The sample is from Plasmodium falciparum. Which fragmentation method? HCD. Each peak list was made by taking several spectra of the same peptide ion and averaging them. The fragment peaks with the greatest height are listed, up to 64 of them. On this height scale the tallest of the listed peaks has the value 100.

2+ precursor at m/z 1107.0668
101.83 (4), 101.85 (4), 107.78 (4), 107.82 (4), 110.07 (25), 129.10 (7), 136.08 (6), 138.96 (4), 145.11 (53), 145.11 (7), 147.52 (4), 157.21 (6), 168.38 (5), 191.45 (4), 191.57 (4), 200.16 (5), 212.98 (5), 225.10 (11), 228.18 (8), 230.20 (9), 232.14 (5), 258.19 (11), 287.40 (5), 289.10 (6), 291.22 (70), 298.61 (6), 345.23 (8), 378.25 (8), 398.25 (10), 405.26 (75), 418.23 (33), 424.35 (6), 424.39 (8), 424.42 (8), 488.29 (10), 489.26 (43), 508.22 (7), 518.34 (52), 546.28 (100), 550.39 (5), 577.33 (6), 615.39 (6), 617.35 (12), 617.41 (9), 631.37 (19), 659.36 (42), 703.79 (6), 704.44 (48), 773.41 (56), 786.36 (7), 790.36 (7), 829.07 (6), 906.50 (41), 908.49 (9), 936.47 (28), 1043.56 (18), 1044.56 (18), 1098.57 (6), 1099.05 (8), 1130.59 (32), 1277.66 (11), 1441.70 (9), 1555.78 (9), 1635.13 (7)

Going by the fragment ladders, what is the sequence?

Charge 2+ and m/z 1107.0668 put the neutral mass of the precursor at 2212.119 Da.

Beginning at water plus a proton (19.018), read the y ions from the C-terminus:
y1 291.22: +272.20 = K(+144.10)
y2 405.26: +114.04 = N
y3 518.34: +113.08 = L/I
y4 617.41: +99.07 = V
y5 704.44: +87.03 = S
y7 906.50: +202.06 = a gap (could be A + M, or C + V, or D + S, in either order)
y8 1043.56: +137.06 = H
y9 1130.59: +87.03 = S
y10 1277.66: +147.07 = F
Gap from the last y ion to MH+: 935.47 = an open gap

Start at 1.007 (a proton) and follow the b series from the N-terminus:
b1 258.19: +257.18 = L/I with the terminal +144.10
b 418.23: +160.04 = a gap (could be C + G, in either order)
b 489.26: +71.03 = A
b 546.28: +57.02 = G
b 659.36: +113.08 = L/I
b 773.41: +114.05 = N
b 936.47: +163.06 = Y

These singly charged ions give only part of the sequence: [+144.1021]-L[160.04]AGLNYFSH[202.06]SVLNK[+144.1021]. L = Leu or Ile.

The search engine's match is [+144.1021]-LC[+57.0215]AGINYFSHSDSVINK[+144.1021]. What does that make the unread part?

The gap of 160.04 is C[+57.0215], calculated 160.031.
The gap of 202.06 is SD, calculated 202.059.
The peptide's calculated mass is 2212.119 Da.

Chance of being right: 0.99
Labelled peaks:
m/z 291.22: y1
m/z 405.26: y2
m/z 518.34: y3
m/z 617.41: y4
m/z 704.44: y5
m/z 906.50: y7
m/z 1043.56: y8
m/z 1130.59: y9
m/z 1277.66: y10
m/z 258.19: b1
m/z 418.23: b2
m/z 489.26: b3
m/z 546.28: b4
m/z 659.36: b5
m/z 773.41: b6
m/z 936.47: b7
m/z 790.36: b13-NH3++
m/z 230.20: a1
m/z 631.37: a5
m/z 908.49: a7
m/z 225.10: internal-SH
m/z 289.10: internal-C[+57.0215]AG
m/z 110.07: H immonium
m/z 136.08: Y immonium
m/z 145.11: whole tag
m/z 1044.56: y8 iso1